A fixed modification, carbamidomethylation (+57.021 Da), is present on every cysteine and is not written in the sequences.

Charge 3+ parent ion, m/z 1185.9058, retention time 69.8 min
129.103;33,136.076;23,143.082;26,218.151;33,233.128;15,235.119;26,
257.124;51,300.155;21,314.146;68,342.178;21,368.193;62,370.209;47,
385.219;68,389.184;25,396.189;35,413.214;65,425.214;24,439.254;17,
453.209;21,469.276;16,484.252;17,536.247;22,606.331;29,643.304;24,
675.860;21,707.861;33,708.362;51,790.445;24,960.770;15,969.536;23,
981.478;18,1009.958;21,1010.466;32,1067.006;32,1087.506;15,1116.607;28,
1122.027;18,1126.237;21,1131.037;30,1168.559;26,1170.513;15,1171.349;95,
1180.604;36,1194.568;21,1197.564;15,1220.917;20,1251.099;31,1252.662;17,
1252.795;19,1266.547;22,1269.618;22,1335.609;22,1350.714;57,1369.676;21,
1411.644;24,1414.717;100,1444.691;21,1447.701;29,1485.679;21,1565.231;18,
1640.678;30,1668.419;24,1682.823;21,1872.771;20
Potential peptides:
#1 AAGNVGQASGELLQQIGESDTDPHFQDALM(ox)QLAK - 0.90
PTMs: oxidation on M30
Calculated monoisotopic mass: 3554.6947 Da
Mass error: +0.2 ppm
Matched intensity: 54%
Protein: Talin-1 (TLN1, Q9Y490)
Taxon: Homo sapiens
Measured neutral mass: 3554.696 Da
Order taken from the database: G3-N4, G6-L12, Q14-I16, G17-D22, P23-H24, F25-D27, A28-L29, M30-L32, A33-K34
Peak assignments: {"129.103": "y(1)-H2O", "143.082": "b(2)", "218.151": "y(2)", "257.124": "int(GQA)", "300.155": "int(GEL)", "314.146": "b(4)", "342.178": "int(AGNV)", "370.209": "int(LQQ)", "385.219": "a(5)", "389.184": "int(LM(ox)Q)", "396.189": "b(5)-NH3", "413.214": "b(5)", "453.209": "b(6)-NH3", "606.331": "y(5)", "675.860": "y(12)-CH4SO^2", "707.861": "y(12)^2", "708.362": "y(12)^2 13C", "790.445": "y(7)", "969.536": "y(9)-CH4SO", "1009.958": "y(18)^2", "1010.466": "y(18)^2 13C", "1116.607": "y(10)-CH4SO", "1122.027": "y(20)-NH3^2", "1180.604": "y(10)", "1194.568": "y(21)^2", "1251.099": "y(22)^2", "1350.714": "y(12)-CH4SO", "1414.717": "y(12)"}

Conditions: Sampled organism(s): Homo sapiens. Experimental condition: clinical group: histologically normal; time: adult; material: natural killer cells; extract: basic reversed-phase peptide fractionation; method: basic reversed-phase fractionation, LTQ Orbitrap Elite; fraction: 03. Dissociation method: HCD.